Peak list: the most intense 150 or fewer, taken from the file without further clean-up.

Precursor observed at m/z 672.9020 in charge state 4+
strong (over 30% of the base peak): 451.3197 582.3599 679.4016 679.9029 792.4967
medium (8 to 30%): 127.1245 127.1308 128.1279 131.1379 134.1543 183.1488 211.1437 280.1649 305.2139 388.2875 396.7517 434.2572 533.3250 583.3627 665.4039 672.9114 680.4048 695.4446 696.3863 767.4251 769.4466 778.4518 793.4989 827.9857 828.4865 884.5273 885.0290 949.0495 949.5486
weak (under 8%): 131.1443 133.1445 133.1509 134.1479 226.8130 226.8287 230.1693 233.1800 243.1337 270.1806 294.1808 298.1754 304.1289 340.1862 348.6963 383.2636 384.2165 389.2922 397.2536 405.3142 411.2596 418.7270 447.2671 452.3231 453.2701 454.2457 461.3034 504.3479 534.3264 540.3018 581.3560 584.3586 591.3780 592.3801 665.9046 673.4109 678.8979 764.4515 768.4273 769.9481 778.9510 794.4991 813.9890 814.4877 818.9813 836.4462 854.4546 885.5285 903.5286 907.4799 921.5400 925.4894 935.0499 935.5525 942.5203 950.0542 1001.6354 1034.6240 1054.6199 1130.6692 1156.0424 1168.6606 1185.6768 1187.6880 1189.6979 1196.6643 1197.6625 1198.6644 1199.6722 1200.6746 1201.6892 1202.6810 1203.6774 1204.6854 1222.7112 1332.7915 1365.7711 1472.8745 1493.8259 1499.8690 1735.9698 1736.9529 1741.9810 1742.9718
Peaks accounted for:
451.3197 → y1
582.3599 → y2
695.4446 → y3
792.4967 → y4
396.7517 → y4++
921.5400 → y5
1034.6240 → y6
434.2572 → b1
533.3250 → b2
696.3863 → b3
767.4251 → b4
854.4546 → b5
925.4894 → b6
679.4016 → b7++
778.4518 → b9++
827.9857 → b10++
884.5273 → b11++
949.0495 → b12++
903.5286 → y5-H2O
836.4462 → b5-H2O
907.4799 → b6-H2O
769.4466 → b9-H2O++
818.9813 → b10-H2O++
183.1488 → int. PI-CO
211.1437 → int. PI
243.1337 → int. LE
280.1649 → int. PTV-H2O
298.1754 → int. PTV
340.1862 → int. LEP
411.2596 → int. PTVL
453.2701 → int. LEPI
504.3479 → int. AK[TMTpro]
540.3018 → int. PTVLE
591.3780 → int. SAK[TMTpro]
305.2139 → intact tag
127.1245 → reporter ion
127.1308 → reporter ion
128.1279 → reporter ion
131.1379 → reporter ion
131.1443 → reporter ion
133.1445 → reporter ion
133.1509 → reporter ion
134.1479 → reporter ion
134.1543 → reporter ion
397.2536 → y4++ 13C
452.3231 → y1 13C
534.3264 → b2 13C
583.3627 → y2 13C
592.3801 → int. SAK[TMTpro] 13C
679.9029 → b7++ 13C
680.4048 → b7++ 13C2
768.4273 → b4 13C
769.9481 → b9-H2O++ 13C
778.9510 → b9++ 13C
793.4989 → y4 13C
794.4991 → y4 13C2
828.4865 → b10++ 13C
885.0290 → b11++ 13C
885.5285 → b11++ 13C2
949.5486 → b12++ 13C
950.0542 → b12++ 13C2
Best candidate: [TMTpro]-EVYASAK[TMTpro]PTVLEPIMK[TMTpro] (0.99)
Formula: C105[13C]21H209N21[15N]6O33S
Calculated mass: 2687.5753 Da
Mass error: +1.3 ppm
Matched intensity: 82%
Backbone bonds with an ion: 14 of 15
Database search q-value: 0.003
From protein: Elongation factor G 2 (fusA2, Q6MP77)
Organism: Bdellovibrio bacteriovorus

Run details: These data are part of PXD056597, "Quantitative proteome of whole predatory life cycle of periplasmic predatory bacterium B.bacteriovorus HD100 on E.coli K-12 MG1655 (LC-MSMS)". The biological material was derived from Bdellovibrio bacteriovorus HD100. The peptides come from proteins digested with trypsin. Measurements were performed with Orbitrap Fusion Lumos as the instrument.